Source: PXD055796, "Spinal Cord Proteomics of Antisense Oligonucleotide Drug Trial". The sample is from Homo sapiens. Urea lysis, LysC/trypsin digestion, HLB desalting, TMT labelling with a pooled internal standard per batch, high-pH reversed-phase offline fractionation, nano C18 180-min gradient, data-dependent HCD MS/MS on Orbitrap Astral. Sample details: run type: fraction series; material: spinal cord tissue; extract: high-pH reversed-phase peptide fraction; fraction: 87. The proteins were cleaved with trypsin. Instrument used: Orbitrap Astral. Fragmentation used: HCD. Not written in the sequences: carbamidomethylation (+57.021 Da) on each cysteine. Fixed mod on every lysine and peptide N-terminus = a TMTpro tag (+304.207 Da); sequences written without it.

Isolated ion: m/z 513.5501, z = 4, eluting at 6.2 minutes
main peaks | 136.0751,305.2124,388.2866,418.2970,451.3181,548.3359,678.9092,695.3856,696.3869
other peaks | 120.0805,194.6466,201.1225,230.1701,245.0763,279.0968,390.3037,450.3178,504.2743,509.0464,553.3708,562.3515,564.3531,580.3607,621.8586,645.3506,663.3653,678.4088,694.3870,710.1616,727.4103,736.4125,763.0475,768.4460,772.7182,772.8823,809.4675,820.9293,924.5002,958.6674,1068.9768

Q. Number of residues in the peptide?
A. Peptide length = 9 residues.

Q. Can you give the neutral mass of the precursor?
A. With 1.00728 as the proton mass, (m/z − 1.00728) × 4 = 2050.171 Da.

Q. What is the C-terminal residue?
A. Lysine, i.e. K.

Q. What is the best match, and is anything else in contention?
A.
1. LYDLDKDEK | 0.99

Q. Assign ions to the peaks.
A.
696.3869 → b3
418.2970 → b1
451.3181 → y1
305.2124 → tag ion
136.0751 → immonium Y
695.3856 → y3
678.9092 → b6^2
548.3359 → int(DK)
580.3607 → y2
663.3653 → int(DKD)
621.8586 → y5^2
736.4125 → b7^2
564.3531 → y4^2
562.3515 → y2-H2O
390.3037 → a1
245.0763 → int(DE)
279.0968 → int(YD)
509.0464 → prec-H2O^4
727.4103 → b7-H2O^2
809.4675 → b4
678.4088 → y6^2
924.5002 → b5
553.3708 → a2

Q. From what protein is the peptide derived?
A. Calcineurin B homologous protein 1 (CHP1, Q99653), residues 121 to 129.

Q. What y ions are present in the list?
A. y1, y2, y3, y4, y5 and y6.

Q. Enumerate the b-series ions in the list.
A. b1, b3, b4, b5, b6 and b7.

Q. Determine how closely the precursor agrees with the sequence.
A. Compared with the calculated m/z (513.5515), the error amounts to -2.7 ppm.